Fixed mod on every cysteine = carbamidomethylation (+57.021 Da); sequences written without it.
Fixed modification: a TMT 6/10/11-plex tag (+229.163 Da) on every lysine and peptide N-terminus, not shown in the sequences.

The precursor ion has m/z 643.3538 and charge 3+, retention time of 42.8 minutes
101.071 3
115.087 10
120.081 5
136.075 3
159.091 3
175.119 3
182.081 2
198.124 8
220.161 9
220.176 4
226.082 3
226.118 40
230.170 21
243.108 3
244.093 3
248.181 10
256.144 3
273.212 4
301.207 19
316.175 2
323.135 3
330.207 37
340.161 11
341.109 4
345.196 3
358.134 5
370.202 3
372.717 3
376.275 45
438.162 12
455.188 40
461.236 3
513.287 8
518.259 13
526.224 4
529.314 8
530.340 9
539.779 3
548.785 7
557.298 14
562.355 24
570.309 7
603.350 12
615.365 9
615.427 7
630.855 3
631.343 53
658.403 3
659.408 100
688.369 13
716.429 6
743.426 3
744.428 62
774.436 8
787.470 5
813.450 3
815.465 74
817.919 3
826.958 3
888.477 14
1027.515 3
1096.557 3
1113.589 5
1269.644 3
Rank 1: ACGLLAPQNDPWK 99%
Modifications: only the fixed ones; Elemental formula: C81[13C]8H140N20[15N]2O23S; Error: +0.2 ppm; Bond coverage: 11 of 12; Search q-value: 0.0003; Source protein: GNAT family acetyltransferase (DQK91_11865, A0A6M4X4V8); Residues: 28-40; Taxon: Oceanidesulfovibrio marinus; Order not fixed by the main ion series: P7-Q8
Interpreted peaks:
* 659.408 = y3
* 815.465 = b6
* 744.428 = b5
* 631.343 = b4
* 376.275 = y1
* 226.118 = int PQ
* 455.188 = int PQND
* 330.207 = y3^2
* 562.355 = y2
* 230.170 = whole tag
* 301.207 = b1
* 557.298 = y7^2
* 888.477 = y5
* 518.259 = b3
* 603.350 = a4
* 340.161 = int PQN
* 774.436 = y4
* 198.124 = int PQ-CO
* 548.785 = y7-NH3^2
* 716.429 = a5
* 1113.589 = y7
* 358.134 = int QND
* 787.470 = a6
* 273.212 = a1
* 243.108 = int QN
* 101.071 = Imm-Q
* 461.236 = b2
* 1096.557 = y7-NH3
* 1269.644 = b10
* 159.091 = Imm-W

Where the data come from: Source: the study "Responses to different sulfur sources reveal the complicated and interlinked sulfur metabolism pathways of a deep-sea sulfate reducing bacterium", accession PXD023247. The sample was taken from Oceanidesulfovibrio marinus. The sample: run type: fraction series; strain: CS1; material: cells. Proteins were subjected to digestion with trypsin. Recorded with HCD fragmentation (instrument: Q Exactive Plus).